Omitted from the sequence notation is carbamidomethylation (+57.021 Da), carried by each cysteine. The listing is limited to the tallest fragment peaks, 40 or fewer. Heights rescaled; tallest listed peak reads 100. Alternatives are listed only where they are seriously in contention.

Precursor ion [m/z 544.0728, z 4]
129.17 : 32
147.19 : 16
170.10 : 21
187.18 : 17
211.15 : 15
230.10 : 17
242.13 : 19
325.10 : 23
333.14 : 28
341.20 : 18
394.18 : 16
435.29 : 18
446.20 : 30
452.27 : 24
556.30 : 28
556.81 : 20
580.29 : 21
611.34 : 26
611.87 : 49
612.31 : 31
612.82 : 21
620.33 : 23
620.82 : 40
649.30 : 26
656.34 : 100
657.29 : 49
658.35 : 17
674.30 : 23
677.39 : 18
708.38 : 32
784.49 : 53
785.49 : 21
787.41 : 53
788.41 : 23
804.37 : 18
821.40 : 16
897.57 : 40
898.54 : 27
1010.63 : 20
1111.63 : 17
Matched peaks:
- 129.17: y1-18
- 147.19: y1
- 333.14: y3
- 435.29: b4-17
- 446.20: y4
- 452.27: b4
- 556.30: y10^2
- 580.29: b5
- 611.34: y11-18^2
- 620.33: y11^2 or y16^3
- 656.34: y6
- 657.29: y6 isotope
- 677.39: y12^2
- 708.38: b6
- 784.49: y7
- 785.49: y7 isotope
- 804.37: b7-17
- 821.40: b7
- 897.57: y8
- 898.54: y8 isotope
- 1010.63: y9
- 1111.63: y10
Proposed sequence: NSIHQQIIQTLIKPILADK
ID confidence: high
Precursor mass error: -0.4 ppm
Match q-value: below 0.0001
Source protein: Stress responsive alpha-beta barrel (Tery_0681, Q118F6)
Organism: Trichodesmium erythraeum
Measured neutral mass: 2172.262 Da

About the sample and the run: The sample under study is from Trichodesmium erythraeum IMS101. Enzymatic digestion was performed using trypsin. MS/MS acquired on Orbitrap Fusion. Fragment m/z values are accurate only to about 0.5.